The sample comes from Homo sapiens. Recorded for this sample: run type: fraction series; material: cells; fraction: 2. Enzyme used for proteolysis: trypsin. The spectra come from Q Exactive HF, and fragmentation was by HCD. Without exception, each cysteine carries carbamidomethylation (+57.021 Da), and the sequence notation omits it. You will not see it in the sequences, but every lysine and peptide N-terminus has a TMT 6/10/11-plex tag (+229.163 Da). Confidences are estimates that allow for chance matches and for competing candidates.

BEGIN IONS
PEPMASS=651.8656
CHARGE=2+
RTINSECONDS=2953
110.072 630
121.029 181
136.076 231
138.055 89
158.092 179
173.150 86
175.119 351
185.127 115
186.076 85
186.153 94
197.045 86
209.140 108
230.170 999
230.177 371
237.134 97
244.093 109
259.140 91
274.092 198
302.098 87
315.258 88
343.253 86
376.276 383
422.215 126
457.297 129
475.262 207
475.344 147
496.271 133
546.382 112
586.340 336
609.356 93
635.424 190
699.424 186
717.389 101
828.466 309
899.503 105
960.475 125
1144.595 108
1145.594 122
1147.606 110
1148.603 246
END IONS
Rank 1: LNELEAQTR
Conf.: 0.99
Mods: only the fixed ones; Molecular formula: C52[13C]4H96N15[15N]O19; Intensity explained: 43%; Bond coverage: 7 of 8; Measured neutral mass: 1301.717 Da
Fragment matches: 158.092 is y1-NH3, 175.119 is y1, 230.170 is cleaved tag, 259.140 is y2-NH3, 315.258 is a1, 343.253 is b1, 457.297 is b2, 475.262 is y4, 586.340 is b3, 699.424 is b4, 717.389 is y6, 828.466 is b5, 899.503 is b6, 960.475 is y8